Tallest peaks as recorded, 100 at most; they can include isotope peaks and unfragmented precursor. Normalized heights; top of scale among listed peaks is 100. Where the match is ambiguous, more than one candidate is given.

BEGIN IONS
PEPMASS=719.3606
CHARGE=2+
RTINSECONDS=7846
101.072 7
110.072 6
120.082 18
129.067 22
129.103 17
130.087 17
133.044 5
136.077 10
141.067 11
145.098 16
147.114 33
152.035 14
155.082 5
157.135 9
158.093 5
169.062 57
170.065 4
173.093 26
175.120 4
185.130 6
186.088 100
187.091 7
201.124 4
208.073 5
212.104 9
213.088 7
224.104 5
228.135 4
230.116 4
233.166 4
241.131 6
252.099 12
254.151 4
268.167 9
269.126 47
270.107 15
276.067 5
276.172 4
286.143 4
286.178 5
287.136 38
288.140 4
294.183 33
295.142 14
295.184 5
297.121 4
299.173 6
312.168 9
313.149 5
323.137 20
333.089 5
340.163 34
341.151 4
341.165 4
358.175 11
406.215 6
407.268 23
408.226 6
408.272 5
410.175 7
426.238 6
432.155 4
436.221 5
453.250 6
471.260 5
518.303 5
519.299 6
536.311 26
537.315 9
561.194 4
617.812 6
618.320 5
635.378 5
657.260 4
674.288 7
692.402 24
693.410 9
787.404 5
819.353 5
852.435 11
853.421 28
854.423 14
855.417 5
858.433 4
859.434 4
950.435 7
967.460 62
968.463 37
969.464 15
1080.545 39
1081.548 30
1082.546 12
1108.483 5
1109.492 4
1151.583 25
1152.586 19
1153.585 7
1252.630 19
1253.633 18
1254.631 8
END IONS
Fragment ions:
- y1, 147.114
- y2, 294.183
- y3, 407.268
- y4, 536.311
- y5, 635.378
- y6, 692.402
- y7, 852.435
- y8, 967.460
- y9, 1080.545
- y10, 1151.583
- y11, 1252.630
- b2, 186.088
- b3, 287.136
- b4, 358.175
- b5, 471.260
- y1-H2O, 129.103
- y1-NH3, 130.087
- y2-H2O, 276.172
- y4-H2O, 518.303
- y8-NH3, 950.435
- y11-H2O²⁺, 617.812
- b2-NH3, 169.062
- b3-H2O, 269.126
- b3-NH3, 270.107
- b4-H2O, 340.163
- b4-NH3, 341.151
- b5-H2O, 453.250
- a2, 158.093
- int. TA-CO, 145.098
- int. TA-H2O, 155.082
- int. AL-CO, 157.135
- int. TA, 173.093
- int. AL, 185.130
- int. QT-H2O, 212.104
- int. QT, 230.116
- int. TAL-H2O, 268.167
- int. N(deam)C(cam), 276.067
- int. GVE, 286.143
- int. TAL, 286.178
- int. N(deam)C(cam)G, 333.089
- int. N(deam)C(cam)GV, 432.155
- imm Q, 101.072
- imm F, 120.082
- imm C(cam), 133.044
- b2-NH3 iso1, 170.065
- b2 iso1, 187.091
- b3 iso1, 288.140
- y2 iso1, 295.184
- b4-H2O iso1, 341.165
- y3 iso1, 408.272
- y4 iso1, 537.315
- y6 iso1, 693.410
- y8 iso1, 968.463
- y8 iso2, 969.464
- y9 iso1, 1081.548
- y9 iso2, 1082.546
- y10 iso1, 1152.586
- y10 iso2, 1153.585
- y11 iso1, 1253.633
- y11 iso2, 1254.631
Putative peptide: GQTALN(deam)C(cam)GVELFK
Confidence: 99%
Mods: deamidation on N6 and carbamidomethylation on C7
Precursor error: +6.7 ppm
Share of listed intensity explained: 77%
Bonds covered: 11 of 12
From protein: Carbamoyl-phosphate synthase [ammonia], mitochondrial (CPS1, P31327)
Position in protein: 510-522
Stretches of unproven order: G1-Q2

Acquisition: Sample species: Homo sapiens. Sample details: method: Q Exactive, LC-MS/MS. Fragmentation method: HCD.